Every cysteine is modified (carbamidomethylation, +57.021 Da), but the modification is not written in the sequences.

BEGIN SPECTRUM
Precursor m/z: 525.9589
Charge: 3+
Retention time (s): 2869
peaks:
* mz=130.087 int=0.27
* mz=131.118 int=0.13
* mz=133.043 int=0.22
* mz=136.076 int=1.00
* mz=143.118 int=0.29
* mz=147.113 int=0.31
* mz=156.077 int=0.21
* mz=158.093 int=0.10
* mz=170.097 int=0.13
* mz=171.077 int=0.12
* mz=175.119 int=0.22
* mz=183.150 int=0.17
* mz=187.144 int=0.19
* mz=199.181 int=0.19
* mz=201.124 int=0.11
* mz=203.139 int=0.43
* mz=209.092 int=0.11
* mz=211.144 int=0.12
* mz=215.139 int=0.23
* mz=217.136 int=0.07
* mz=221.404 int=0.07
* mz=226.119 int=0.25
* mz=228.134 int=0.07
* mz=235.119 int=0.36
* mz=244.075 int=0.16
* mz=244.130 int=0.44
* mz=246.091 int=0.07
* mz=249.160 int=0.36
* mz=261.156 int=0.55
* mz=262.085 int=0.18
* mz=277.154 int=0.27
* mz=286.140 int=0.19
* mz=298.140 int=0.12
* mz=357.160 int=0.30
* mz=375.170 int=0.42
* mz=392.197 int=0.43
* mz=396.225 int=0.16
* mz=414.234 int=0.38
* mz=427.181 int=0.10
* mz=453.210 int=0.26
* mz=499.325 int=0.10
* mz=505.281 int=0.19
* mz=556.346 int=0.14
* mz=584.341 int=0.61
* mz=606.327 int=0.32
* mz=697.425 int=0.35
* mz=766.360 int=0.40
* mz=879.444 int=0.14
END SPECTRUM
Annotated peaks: y_1-NH3 = 130.087; imm(C(cam)) = 133.043; a_2 = 143.118; y_1 = 147.113; internal TL-CO = 187.144; internal TL = 215.139; internal CT-H2O = 244.075; y_2-NH3 = 244.130; internal MN = 246.091; y_2 = 261.156; internal CT = 262.085; internal DGI = 286.140; y_3-NH3 = 375.170; y_3 = 392.197; b_4-H2O = 396.225; b_4 = 414.234; y_4 = 505.281; a_6 = 556.346; b_6 = 584.341; y_5 = 606.327; b_7 = 697.425; y_6 = 766.360; y_7 = 879.444
Top candidate: GLKDGIILCTLMNK (confidence 0.99)
Modified residues: only the fixed ones; Molecular formula: C68H122N18O20S2; Monoisotopic mass: 1574.8524 Da; Matched intensity: 55%; Cleavages seen: 9 of 13; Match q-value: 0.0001

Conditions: The material is from Equus caballus. Sample details: material: synovial fluid; health: healthy; collection: post mortem, abattoir; extract: ProteoMiner low-abundance protein enrichment, on-bead tryptic digest. The proteins were cleaved with trypsin. Recorded on Q Exactive.